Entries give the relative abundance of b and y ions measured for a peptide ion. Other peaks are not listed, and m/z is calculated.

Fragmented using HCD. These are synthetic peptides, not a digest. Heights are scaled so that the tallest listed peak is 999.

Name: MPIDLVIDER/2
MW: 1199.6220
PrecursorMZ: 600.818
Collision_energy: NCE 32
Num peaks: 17
175.119 164 y(1)
229.101 168 b(2)
304.162 927 y(2)
342.185 299 b(3)
419.188 110 y(3)
457.212 186 b(4)
532.273 313 y(4)
535.298 606 y(9)^2+
570.296 87 b(5)
631.341 410 y(5)
669.364 56 b(6)
744.425 375 y(6)
782.448 10 b(7)
859.452 999 y(7)
897.475 37 b(8)
972.536 500 y(8)
1069.589 341 y(9)

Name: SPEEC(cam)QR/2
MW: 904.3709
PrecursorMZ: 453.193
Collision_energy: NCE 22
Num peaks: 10
175.119 54 y(1)
185.092 209 b(2)
303.178 33 y(2)
314.135 121 b(3)
409.677 999 y(6)^2+
443.177 53 b(4)
463.208 169 y(3)
592.251 235 y(4)
721.293 383 y(5)
818.346 27 y(6)

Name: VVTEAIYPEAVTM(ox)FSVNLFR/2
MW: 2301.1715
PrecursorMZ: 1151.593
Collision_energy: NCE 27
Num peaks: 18
175.119 40 y(1)
322.187 31 y(2)
429.234 26 b(4)
500.271 245 b(5)
549.314 69 y(4)
613.356 234 b(6)
735.415 48 y(6)
763.887 102 y(13)^2+
776.419 88 b(7)
845.419 163 y(14)^2+
1029.519 33 y(8)
1130.566 90 y(9)
1229.635 60 y(10)
1300.672 76 y(11)
1429.714 28 y(12)
1526.767 999 y(13)
1689.830 359 y(14)
1802.915 72 y(15)

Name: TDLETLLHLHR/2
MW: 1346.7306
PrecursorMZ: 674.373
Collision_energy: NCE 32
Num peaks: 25
175.119 392 y(1)
217.082 533 b(2)
312.178 421 y(2)
330.166 339 b(3)
338.206 59 y(5)^2+
394.748 62 y(6)^2+
425.262 417 y(3)
445.272 230 y(7)^2+
459.209 167 b(4)
509.793 183 y(8)^2+
560.256 130 b(5)
562.321 999 y(4)
566.335 611 y(9)^2+
623.849 171 y(10)^2+
673.340 111 b(6)
675.405 840 y(5)
786.424 56 b(7)
788.489 515 y(6)
889.537 959 y(7)
923.483 137 b(8)
1018.579 649 y(8)
1036.567 90 b(9)
1131.663 178 y(9)
1173.626 63 b(10)
1246.690 39 y(10)

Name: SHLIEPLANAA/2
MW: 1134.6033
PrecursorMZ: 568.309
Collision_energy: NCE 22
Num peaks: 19
161.092 130 y(2)
225.098 23 b(2)
275.135 116 y(3)
338.182 36 b(3)
339.184 38 b(6)^2+
346.172 41 y(4)
395.727 77 b(7)^2+
431.245 259 b(8)^2+
451.266 80 b(4)
488.267 555 b(9)^2+
523.785 999 b(10)^2+
556.309 100 y(6)
580.309 283 b(5)
677.362 24 b(6)
685.352 21 y(7)
790.446 320 b(7)
861.483 367 b(8)
975.526 280 b(9)
1046.563 12 b(10)

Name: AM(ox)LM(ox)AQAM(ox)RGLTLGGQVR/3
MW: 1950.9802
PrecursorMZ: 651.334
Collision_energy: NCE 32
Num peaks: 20
175.119 168 y(1)
219.080 811 b(2)
332.164 332 b(3)
459.267 58 y(4)
479.199 62 b(4)
516.289 413 y(5)
526.738 26 b(9)^2+
528.817 93 y(10)^2+
550.236 26 b(5)
555.249 40 b(10)^2+
602.335 103 y(11)^2+
629.373 216 y(6)
637.854 338 y(12)^2+
701.883 377 y(13)^2+
730.421 328 y(7)
737.401 999 y(14)^2+
810.919 622 y(15)^2+
843.505 38 y(8)
867.461 951 y(16)^2+
900.526 86 y(9)

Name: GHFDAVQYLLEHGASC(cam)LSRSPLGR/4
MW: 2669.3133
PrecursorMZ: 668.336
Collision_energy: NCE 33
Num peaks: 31
175.119 114 y(1)
195.088 999 b(2)
342.156 207 b(3)
378.177 47 b(7)^2+
457.183 98 b(4)
459.709 113 b(8)^2+
466.574 221 y(13)^3+
509.588 65 y(14)^3+
516.251 48 b(9)^2+
528.220 87 b(5)
547.283 109 y(15)^3+
566.798 62 y(10)^2+
584.977 69 y(16)^3+
602.317 70 y(11)^2+
627.289 177 b(6)
630.828 599 y(12)^2+
639.332 115 y(17)^3+
682.018 57 y(18)^3+
699.357 752 y(13)^2+
715.041 140 y(19)^3+
738.720 115 y(20)^3+
755.347 215 b(7)
763.878 479 y(14)^2+
777.062 208 y(21)^3+
820.420 605 y(15)^2+
826.085 375 y(22)^3+
876.962 280 y(16)^2+
918.410 165 b(8)
958.494 350 y(17)^2+
1022.523 311 y(18)^2+
1031.495 60 b(9)

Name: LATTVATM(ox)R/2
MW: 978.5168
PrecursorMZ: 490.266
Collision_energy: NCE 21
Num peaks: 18
175.119 19 y(1)
185.128 567 b(2)
286.176 202 b(3)
297.157 30 y(5)^2+
322.154 45 y(2)
347.681 36 y(6)^2+
387.224 68 b(4)
398.205 585 y(7)^2+
423.202 218 y(3)
433.724 33 y(8)^2+
486.292 138 b(5)
494.239 999 y(4)
557.329 42 b(6)
593.308 521 y(5)
694.355 428 y(6)
795.403 751 y(7)
805.412 9 b(8)
866.440 144 y(8)

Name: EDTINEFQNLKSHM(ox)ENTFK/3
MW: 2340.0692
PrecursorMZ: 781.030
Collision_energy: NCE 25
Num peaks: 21
147.113 19 y(1)
245.077 83 b(2)
346.124 152 b(3)
459.209 19 b(4)
505.224 13 y(8)^2+
569.271 35 y(9)^2+
625.814 10 y(10)^2+
638.314 10 y(5)
682.835 71 y(11)^2+
702.294 15 b(6)
710.341 15 b(12)^2+
746.864 99 y(12)^2+
785.350 15 y(6)
820.398 334 y(13)^2+
884.920 246 y(14)^2+
941.941 999 y(15)^2+
998.483 232 y(16)^2+
1009.441 34 y(8)
1049.007 182 y(17)^2+
1106.521 19 y(18)^2+
1137.536 15 y(9)